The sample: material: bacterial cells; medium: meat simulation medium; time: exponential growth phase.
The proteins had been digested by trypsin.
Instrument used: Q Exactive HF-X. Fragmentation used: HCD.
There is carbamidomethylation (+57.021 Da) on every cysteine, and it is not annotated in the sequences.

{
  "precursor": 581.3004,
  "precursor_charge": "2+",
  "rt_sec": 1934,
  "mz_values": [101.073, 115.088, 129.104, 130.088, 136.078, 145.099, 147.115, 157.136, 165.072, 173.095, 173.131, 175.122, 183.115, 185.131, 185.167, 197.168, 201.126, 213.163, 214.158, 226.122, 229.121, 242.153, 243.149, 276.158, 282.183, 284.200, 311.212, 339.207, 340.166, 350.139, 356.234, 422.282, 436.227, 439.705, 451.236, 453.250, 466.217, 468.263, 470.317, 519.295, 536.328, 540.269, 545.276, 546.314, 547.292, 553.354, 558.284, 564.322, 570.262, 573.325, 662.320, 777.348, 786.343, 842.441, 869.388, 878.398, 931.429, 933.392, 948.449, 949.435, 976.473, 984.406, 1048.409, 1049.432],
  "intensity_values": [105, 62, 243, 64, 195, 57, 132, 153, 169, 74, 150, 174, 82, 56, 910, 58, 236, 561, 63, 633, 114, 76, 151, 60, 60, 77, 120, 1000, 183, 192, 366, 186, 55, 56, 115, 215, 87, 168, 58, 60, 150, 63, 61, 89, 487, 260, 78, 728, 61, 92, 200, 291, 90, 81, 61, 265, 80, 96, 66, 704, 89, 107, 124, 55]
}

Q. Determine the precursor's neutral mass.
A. Result 1160.586 Da; calc: (m/z − 1.00728) × 2.

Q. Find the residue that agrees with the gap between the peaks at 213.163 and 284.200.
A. The gap amounts to 71.037; the matching residue is alanine (A) at residue mass 71.037.

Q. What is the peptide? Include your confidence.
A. IVATN[Deamidated]DGSLDR (99%)

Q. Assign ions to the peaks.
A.
y(1) 175.122
y(5) 547.292
y(6) 662.320
y(7) 777.348
y(8) 878.398
y(8)^2 439.705
y(9) 949.435
b(2) 213.163
b(3) 284.200
y(9)-H2O 931.429
y(9)-H2O^2 466.217
a(2) 185.167

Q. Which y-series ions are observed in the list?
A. y1, y5, y6, y7, y8 and y9.